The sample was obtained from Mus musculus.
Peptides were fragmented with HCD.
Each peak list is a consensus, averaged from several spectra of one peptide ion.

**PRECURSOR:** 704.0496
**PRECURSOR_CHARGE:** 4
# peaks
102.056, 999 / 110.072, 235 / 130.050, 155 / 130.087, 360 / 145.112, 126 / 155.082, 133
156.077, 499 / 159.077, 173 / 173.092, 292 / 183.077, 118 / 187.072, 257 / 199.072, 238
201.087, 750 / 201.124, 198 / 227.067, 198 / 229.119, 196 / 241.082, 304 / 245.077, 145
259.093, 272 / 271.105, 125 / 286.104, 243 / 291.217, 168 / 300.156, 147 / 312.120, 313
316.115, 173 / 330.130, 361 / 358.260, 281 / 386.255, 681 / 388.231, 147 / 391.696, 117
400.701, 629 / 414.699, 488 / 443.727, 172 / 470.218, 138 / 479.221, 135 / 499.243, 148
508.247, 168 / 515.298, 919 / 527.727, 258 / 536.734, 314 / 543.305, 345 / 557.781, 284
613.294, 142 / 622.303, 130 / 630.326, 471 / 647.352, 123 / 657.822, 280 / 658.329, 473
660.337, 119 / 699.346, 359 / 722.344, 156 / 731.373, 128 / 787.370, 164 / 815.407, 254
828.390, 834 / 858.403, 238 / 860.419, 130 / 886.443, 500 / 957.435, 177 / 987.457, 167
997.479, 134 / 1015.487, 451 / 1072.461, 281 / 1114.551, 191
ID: [iTRAQ4plex]-AGLEDS[Phospho]EEDVEEAEVEAEDK[iTRAQ4plex]DH
Match probability: 0.99
Modifications: an iTRAQ 4-plex tag on the N-terminus, phosphorylation on S6 and an iTRAQ 4-plex tag on K20
Calculated mass: 2812.1691 Da
Cleavages seen: 10 of 21
Protein match: Tubulin beta-1 chain (Tubb1, A2AQ07)
Order not fixed by the main ion series: A1-L3, S6-V15
Peak identities:
immonium E	102.056
immonium H	110.072
tag ion	145.112
y(1)	156.077
y(2)	271.105
internal GLE	300.156
internal EEA-H2O	312.120
internal AED	316.115
internal EEA	330.130
a(3)	358.260
b(3)	386.255
b(4)	515.298
y(3)	543.305
b(5)	630.326
y(4)	658.329
b(6)-H3PO4	699.346
y(5)	787.370
b(7)-H3PO4	828.390
y(6)	858.403
b(8)-H3PO4	957.435
y(7)	987.457
b(9)-H3PO4	1072.461